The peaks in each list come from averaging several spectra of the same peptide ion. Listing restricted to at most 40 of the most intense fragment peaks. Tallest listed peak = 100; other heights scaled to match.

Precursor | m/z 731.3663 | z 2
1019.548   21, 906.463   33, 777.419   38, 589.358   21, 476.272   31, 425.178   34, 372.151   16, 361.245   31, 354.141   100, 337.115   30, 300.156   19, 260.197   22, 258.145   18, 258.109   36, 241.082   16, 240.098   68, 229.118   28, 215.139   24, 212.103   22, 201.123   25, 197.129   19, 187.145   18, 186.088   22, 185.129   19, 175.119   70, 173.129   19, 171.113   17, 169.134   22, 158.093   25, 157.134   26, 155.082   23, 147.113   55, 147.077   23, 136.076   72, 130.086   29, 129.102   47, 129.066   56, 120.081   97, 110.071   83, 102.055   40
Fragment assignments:
147.113 → y_1 +K
260.197 → y_2 +L
361.245 → y_3 +T
476.272 → y_4 +D
589.358 → y_5 +L
777.419 → y_7 +GM
906.463 → y_8 +E
1019.548 → y_9 +L
258.109 → b_2 +EQ
372.151 → b_3 +N
129.102 → y_1-H2O
130.086 → y_1-NH3
240.098 → b_2-H2O
241.082 → b_2-NH3
354.141 → b_3-H2O
425.178 → b_4-H2O
102.055 → a_1
157.134 → int. AL-CO
158.093 → int. NA-CO
185.129 → int. AL
186.088 → int. NA
187.145 → int. TL-CO
197.129 → int. TL-H2O
201.123 → int. LD-CO
215.139 → int. TL
229.118 → int. LD
300.156 → int. LEG
Putative peptide: EQNALEGMLDTLK - 99%
Mods: none | Molecular formula: C61H104N16O23S | Explained intensity: 61% | Backbone bonds with an ion: 10 of 12 | Protein match: Malate dehydrogenase (mdh, P61889) | Protein's organism: Escherichia coli | Order taken from the database: E1-Q2, G7-M8

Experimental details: Taxonomy: Escherichia coli. How were the ions fragmented? By HCD.